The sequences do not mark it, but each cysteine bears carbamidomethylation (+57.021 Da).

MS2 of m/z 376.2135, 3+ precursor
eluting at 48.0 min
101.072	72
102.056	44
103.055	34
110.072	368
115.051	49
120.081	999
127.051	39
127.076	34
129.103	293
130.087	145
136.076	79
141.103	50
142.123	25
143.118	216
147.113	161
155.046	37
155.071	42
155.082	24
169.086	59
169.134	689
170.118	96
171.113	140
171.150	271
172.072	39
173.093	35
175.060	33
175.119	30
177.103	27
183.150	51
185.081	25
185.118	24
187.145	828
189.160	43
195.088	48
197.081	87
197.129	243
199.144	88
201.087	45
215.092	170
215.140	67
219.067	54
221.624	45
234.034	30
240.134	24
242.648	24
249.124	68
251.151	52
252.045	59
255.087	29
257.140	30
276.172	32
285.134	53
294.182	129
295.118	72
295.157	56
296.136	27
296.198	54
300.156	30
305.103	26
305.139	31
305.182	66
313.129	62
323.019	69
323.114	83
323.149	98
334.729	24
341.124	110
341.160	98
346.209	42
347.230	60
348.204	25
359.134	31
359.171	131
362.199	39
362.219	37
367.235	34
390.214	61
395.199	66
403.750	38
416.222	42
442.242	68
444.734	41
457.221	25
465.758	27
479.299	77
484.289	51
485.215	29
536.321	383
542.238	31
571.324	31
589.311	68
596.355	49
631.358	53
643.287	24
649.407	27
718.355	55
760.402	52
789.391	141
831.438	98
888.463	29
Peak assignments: 169.134 a2 | 197.129 b2 | 831.438 y7 | 296.198 b3 | 760.402 y6 | 102.056 immonium E | 416.222 y7²⁺ | 367.235 b4 | 175.119 y1 | 465.758 y8²⁺
Proposed sequence: VPVALPEM(+15.99)VR - less likely
Neutral mass: 1125.619 Da

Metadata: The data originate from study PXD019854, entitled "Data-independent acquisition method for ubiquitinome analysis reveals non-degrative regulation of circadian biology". Source organism: Homo sapiens. Conditions of this sample: strain: U2OS; material: cells; treatment: MG132 (proteasome inhibitor); dose: 10 µM; time: 4 h; medium: DMEM with 10% fetal bovine serum; extract: diGly (K-ε-GG) antibody enrichment; fraction: pool P2. The proteins had been digested by trypsin. Instrument: Q Exactive; fragmentation: HCD.